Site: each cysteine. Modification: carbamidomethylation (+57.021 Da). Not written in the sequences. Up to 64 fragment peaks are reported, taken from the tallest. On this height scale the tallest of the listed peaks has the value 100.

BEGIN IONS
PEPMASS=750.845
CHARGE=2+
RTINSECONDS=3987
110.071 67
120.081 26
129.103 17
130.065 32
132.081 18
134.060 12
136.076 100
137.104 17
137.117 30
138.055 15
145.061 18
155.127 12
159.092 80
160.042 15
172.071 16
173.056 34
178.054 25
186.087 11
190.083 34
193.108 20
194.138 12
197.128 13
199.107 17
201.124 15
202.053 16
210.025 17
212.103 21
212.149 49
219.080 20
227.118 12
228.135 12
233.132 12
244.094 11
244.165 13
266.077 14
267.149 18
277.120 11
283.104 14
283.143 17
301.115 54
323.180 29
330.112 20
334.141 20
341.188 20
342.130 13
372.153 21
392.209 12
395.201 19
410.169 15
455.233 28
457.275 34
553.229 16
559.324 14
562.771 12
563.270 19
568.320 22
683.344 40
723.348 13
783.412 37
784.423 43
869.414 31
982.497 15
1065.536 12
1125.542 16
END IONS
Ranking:
1. DGQAM[Oxidation]LWDLNEGK[Label:13C(6)15N(2)]: 0.99
Formula: C57[13C]6H97N15[15N]2O23S
Share of listed intensity explained: 34%
Observed mass: 1499.675 Da
Ions assigned: 137.117 y1-H2O, 145.061 a2, 155.127 y1, 159.092 imm W, 173.056 b2, 194.138 y2-H2O, 212.149 y2, 283.104 b3-H2O, 301.115 b3, 323.180 y3-H2O, 341.188 y3, 372.153 b4, 455.233 y4, 568.320 y5, 683.344 y6, 869.414 y7, 982.497 y8

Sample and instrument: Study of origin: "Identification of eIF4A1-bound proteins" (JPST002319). The sample derives from Homo sapiens. Conditions of this sample: strain: HEK293; material: cells; extract: streptavidin pulldown; silac mix: light naive cells vs heavy SBP-tagged eIF4A1-expressing cells. Proteins were digested with trypsin. Note that the instrument was Q Exactive.